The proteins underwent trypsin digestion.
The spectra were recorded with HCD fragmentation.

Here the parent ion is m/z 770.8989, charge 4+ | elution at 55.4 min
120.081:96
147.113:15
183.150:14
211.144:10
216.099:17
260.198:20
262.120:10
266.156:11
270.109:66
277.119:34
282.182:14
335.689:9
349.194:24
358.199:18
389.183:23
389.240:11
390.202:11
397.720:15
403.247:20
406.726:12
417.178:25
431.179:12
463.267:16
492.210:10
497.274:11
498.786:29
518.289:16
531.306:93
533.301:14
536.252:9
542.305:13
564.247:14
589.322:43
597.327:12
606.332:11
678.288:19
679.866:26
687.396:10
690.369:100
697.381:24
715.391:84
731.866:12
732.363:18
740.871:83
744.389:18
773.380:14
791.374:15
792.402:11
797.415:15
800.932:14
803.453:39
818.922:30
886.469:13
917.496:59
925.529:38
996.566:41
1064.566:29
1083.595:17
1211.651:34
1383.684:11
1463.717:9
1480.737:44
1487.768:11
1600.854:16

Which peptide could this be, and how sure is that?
{"RVFQPSPLASQFELPGDFFNLTAEEIK": 0.99}

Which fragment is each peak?
immonium F 120.081 | y1 147.113 | int. PL-CO 183.150 | int. PL 211.144 | int. SQ 216.099 | y2 260.198 | int. FN 262.120 | b4++ 266.156 | int. PGD 270.109 | int. FE 277.119 | int. PLA 282.182 | b6-H2O++ 349.194 | b6++ 358.199 | y3 389.240 | int. FEL 390.202 | b7-H2O++ 397.720 | b3 403.247 | b7++ 406.726 | int. PGDF 417.178 | int. TAEE 431.179 | b8++ 463.267 | int. SQFE 492.210 | int. PLASQ 497.274 | b9++ 498.786 | y4 518.289 | b4 531.306 | b10-H2O++ 533.301 | b10++ 542.305 | int. PGDFF 564.247 | y5 589.322 | b11-H2O++ 597.327 | b11++ 606.332 | int. PGDFFN 678.288 | b12++ 679.866 | a6 687.396 | y6 690.369 | b6-H2O 697.381 | b6 715.391 | y13-H2O++ 731.866 | y13-NH3++ 732.363 | y13++ 740.871 | b13++ 744.389 | y14++ 797.415 | b14++ 800.932 | y7 803.453 | y8 917.496 | b8 925.529 | b9 996.566 | y9 1064.566 | b10 1083.595 | b11 1211.651 | y12 1383.684 | y13-NH3 1463.717 | y13 1480.737 | b13 1487.768 | b14 1600.854

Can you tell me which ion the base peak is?
Ion y6 is the peak at m/z 690.369: the last 6 residues (TAEEIK), charge 1+.

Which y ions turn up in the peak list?
y1, y2, y3, y4, y5, y6, y7, y8, y9, y12, y13 and y14.

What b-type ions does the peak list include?
b3, b4, b6, b7, b8, b9, b10, b11, b12, b13 and b14.

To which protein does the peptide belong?
UBX domain-containing protein 6 (UBXN6, Q9BZV1), residues 275 to 301.